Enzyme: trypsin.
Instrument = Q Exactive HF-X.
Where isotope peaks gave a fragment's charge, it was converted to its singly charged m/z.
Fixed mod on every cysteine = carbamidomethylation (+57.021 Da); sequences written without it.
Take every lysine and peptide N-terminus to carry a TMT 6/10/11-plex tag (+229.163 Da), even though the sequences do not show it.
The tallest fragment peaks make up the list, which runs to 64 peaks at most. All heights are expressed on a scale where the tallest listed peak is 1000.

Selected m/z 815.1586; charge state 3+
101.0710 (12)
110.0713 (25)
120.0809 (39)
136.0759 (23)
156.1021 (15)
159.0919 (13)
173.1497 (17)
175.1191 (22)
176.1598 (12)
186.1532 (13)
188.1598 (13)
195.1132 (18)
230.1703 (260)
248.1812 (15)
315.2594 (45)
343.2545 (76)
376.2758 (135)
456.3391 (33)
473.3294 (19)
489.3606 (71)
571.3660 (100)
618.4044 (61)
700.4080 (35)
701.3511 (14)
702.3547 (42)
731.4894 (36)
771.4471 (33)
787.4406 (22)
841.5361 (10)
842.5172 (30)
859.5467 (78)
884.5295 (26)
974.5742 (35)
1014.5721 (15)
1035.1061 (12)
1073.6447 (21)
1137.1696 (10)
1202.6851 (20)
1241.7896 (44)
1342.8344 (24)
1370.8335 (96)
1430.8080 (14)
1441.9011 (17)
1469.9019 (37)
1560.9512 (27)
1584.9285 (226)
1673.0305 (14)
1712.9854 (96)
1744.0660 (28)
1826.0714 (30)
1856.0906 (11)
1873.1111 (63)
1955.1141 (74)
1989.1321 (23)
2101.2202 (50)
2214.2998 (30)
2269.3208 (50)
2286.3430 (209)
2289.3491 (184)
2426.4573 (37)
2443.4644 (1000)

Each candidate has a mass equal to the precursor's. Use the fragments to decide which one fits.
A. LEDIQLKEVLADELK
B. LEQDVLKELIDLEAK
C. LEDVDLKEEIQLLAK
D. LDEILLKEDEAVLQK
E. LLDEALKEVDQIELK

The answer is LLDEALKEVDQIELK, option E. Number of matched b and y ions: 9 for A, 3 for B, 3 for C, 5 for D and 25 for E.

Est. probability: 0.99
Peaks accounted for:
101.0710 → Imm-Q
230.1703 → tag ion
315.2594 → a1
343.2545 → b1
376.2758 → y1
456.3391 → b2
489.3606 → y2
571.3660 → b3
618.4044 → y3
700.4080 → b4
731.4894 → y4
771.4471 → b5
841.5361 → y5-H2O
842.5172 → y5-NH3
859.5467 → y5
884.5295 → b6
974.5742 → y6
1073.6447 → y7
1202.6851 → y8
1241.7896 → b7
1342.8344 → a8
1370.8335 → b8
1441.9011 → a9
1469.9019 → b9
1584.9285 → b10
1673.0305 → y10
1712.9854 → b11
1744.0660 → y11
1826.0714 → b12
1856.0906 → y12-NH3
1873.1111 → y12
1955.1141 → b13
2101.2202 → y14
2443.4644 → precursor